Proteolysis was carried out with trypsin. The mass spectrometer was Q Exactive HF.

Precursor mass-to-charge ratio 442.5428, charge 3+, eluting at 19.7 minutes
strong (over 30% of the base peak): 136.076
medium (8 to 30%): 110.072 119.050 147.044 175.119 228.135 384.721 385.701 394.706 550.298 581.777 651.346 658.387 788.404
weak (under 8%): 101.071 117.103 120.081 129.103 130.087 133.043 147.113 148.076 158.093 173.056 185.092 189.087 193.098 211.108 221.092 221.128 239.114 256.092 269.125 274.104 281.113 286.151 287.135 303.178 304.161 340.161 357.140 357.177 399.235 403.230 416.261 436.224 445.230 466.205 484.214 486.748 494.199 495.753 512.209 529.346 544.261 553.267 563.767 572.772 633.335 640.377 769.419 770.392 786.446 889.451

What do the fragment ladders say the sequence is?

Precursor m/z 442.5428 at 3+ works out to 1324.607 Da neutral mass.

y-ion ladder, read starting at the C-terminus, from H2O plus a proton (19.018):
y1 175.119: +156.101 = R
y2 304.161: +129.042 = E
y3 403.230: +99.069 = V
y4 550.298: +147.068 = F
y5 651.346: +101.048 = T
y6 788.404: +137.058 = H
y7 889.451: +101.047 = T
From the last y ion up to MH+: 436.16 = a gap of unknown composition

Sequence with mass gaps: <gap 436.16>THTFVER.

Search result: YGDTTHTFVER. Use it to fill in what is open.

Gap 436.16 -> YGDT (436.159)
Peptide mass: 1324.605 Da (calculated).

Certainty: 99%
Peak identities: 136.076 Y immonium | 651.346 y5 | 110.072 H immonium | 175.119 y1 | 581.777 y10 2+ | 788.404 y6 | 550.298 y4 | 385.701 y6-H2O 2+ | 394.706 y6 2+ | 572.772 y10-H2O 2+ | 403.230 y3 | 239.114 int. TH | 495.753 y8 2+ | 193.098 a2 | 436.224 y7-H2O 2+ | 889.451 y7 | 445.230 y7 2+ | 221.092 b2 | 274.104 int. GDT | 304.161 y2 | 486.748 y8-H2O 2+ | 120.081 F immonium | 770.392 y6-H2O | 553.267 y9 2+ | 256.092 int. GDT-H2O | 286.151 y2-H2O | 544.261 y9-H2O 2+ | 173.056 int. GD | 633.335 y5-H2O | 158.093 y1-NH3 | 287.135 y2-NH3 | 340.161 int. TTH